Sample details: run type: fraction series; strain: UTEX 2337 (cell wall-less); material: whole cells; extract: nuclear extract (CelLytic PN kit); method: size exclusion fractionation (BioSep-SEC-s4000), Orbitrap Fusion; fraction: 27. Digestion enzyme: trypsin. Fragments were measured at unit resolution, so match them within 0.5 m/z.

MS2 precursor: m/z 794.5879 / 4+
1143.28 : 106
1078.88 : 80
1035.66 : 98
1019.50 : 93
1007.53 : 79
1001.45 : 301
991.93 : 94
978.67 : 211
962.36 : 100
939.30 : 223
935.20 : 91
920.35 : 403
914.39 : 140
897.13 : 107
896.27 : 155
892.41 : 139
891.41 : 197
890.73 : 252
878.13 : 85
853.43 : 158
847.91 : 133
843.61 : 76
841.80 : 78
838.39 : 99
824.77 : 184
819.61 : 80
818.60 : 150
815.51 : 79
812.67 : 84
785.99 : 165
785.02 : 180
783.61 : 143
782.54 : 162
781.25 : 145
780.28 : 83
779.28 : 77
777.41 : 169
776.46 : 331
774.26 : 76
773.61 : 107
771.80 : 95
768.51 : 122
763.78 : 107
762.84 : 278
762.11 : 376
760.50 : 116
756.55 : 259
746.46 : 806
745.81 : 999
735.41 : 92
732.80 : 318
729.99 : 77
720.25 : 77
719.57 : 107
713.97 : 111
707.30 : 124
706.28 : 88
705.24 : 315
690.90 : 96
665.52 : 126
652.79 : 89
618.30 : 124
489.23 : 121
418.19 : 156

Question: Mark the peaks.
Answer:
418.19  y3 +GWR
489.23  y4 +A
618.30  y5 +E
705.24  y6 +S
776.46  y7 +A
891.41  y8 +D
962.36  y9 +A
1019.50  y10 +G
768.51  y18^2
735.41  b15^2
878.13  b20^2
935.20  b22^2 +GG
978.67  b23^2 +S
1035.66  b25^2 +GG
1078.88  b26^2 +S
1143.28  b28^2 +GA
920.35  b33^3
939.30  y23^2 or b34^3
1001.45  b35^3 or y10-18
706.28  y6 13C
777.41  y7 13C
892.41  y8 13C

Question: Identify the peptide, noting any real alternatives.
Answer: {"HGQGQGQGHEQGPNGGGGGGGGSGGSGADASEAGWR": "99%"}

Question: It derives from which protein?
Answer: tRNA-intron lyase (CHLRE_14g630500v5, A0A2K3CYL8), residues 260 to 295.

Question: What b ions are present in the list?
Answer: b15, b20, b22, b23, b25, b26, b28 and b33.

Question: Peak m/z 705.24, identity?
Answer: m/z 705.24 corresponds to y6, i.e. the last 6 residues (SEAGWR), charge 1+.

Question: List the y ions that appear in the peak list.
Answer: y3, y4, y5, y6, y7, y8, y9, y10 and y18.